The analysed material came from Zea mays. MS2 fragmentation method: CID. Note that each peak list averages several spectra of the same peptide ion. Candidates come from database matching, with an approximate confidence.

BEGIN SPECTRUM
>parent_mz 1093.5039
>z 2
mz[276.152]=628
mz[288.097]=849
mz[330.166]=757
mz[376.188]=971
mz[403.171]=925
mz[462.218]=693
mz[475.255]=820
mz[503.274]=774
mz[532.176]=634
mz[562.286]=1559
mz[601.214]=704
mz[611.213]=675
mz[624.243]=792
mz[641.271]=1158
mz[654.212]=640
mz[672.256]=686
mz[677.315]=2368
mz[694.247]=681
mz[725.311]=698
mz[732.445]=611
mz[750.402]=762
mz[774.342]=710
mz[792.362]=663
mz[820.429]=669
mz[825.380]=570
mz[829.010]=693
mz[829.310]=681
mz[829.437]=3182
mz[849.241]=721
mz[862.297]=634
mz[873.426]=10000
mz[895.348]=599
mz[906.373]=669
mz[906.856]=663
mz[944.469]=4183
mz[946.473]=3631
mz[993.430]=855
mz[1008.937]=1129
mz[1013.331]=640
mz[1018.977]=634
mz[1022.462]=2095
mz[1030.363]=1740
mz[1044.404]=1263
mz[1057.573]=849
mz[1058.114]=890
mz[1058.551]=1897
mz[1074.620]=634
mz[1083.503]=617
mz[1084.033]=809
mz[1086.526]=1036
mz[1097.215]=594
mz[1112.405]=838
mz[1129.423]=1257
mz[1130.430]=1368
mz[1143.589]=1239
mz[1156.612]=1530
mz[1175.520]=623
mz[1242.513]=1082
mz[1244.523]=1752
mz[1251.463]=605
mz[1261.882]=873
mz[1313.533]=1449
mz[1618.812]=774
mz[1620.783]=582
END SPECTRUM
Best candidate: LGC[+57.0215]YFC[+57.0215]NDVIAPVDSVSNR (0.99)
Modified residues: carbamidomethylation on C3 and carbamidomethylation on C6
Elemental formula: C93H144N26O31S2
Intensity explained: 41%
Cleavages seen: 9 of 18
Peak labels: {"y8+": 873.426, "y9+": 944.469, "y6+": 677.315, "b8+": 1030.363, "y5+": 562.286, "y11+": 1156.612, "b11+": 1313.533, "b9+ isotope": 1130.430, "b9+": 1129.423, "b5+": 641.271, "b10+": 1242.513, "y3+": 376.188, "b9-NH3+": 1112.405, "y4+": 475.255, "b8-NH3+": 1013.331}